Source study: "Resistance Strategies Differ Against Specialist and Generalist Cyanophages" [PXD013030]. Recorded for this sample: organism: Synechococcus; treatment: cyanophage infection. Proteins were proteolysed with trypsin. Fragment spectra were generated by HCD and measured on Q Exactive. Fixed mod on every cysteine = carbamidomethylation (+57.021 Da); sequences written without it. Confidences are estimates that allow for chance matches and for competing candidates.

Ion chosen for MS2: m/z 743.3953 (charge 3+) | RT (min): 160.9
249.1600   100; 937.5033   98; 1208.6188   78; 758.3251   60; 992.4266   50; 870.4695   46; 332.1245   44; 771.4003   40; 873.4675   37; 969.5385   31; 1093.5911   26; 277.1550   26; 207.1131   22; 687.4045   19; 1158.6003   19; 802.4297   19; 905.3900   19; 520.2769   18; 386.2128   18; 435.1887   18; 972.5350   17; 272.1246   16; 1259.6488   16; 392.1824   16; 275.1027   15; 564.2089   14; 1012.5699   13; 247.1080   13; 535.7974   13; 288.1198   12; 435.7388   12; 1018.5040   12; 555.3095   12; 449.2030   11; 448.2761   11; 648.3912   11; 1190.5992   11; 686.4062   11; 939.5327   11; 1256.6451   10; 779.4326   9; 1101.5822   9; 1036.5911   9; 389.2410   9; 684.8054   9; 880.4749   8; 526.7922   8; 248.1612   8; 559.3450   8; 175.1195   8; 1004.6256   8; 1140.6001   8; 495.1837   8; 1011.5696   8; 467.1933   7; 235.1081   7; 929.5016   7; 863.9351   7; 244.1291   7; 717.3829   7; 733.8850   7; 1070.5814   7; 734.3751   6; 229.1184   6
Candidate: RDVLATDVVTGEVADQGLIEK
Assignment confidence: firm, 99%
Modifications: none
Chemical formula: C95H162N26O35
Intensity explained: 29%
Bonds covered: 13 of 20
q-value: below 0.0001
Annotation: [(288.1198, "internal ATD"), (389.2410, "y3"), (435.7388, "b8++"), (526.7922, "b10-H2O++"), (535.7974, "b10++"), (559.3450, "y5"), (687.4045, "y6"), (771.4003, "b7"), (802.4297, "y7"), (863.9351, "b17++"), (870.4695, "b8"), (873.4675, "y8"), (929.5016, "y18++"), (969.5385, "b9"), (972.5350, "y9"), (1070.5814, "b10"), (1101.5822, "y10"), (1140.6001, "y11-H2O"), (1158.6003, "y11"), (1256.6451, "b12"), (1259.6488, "y12")]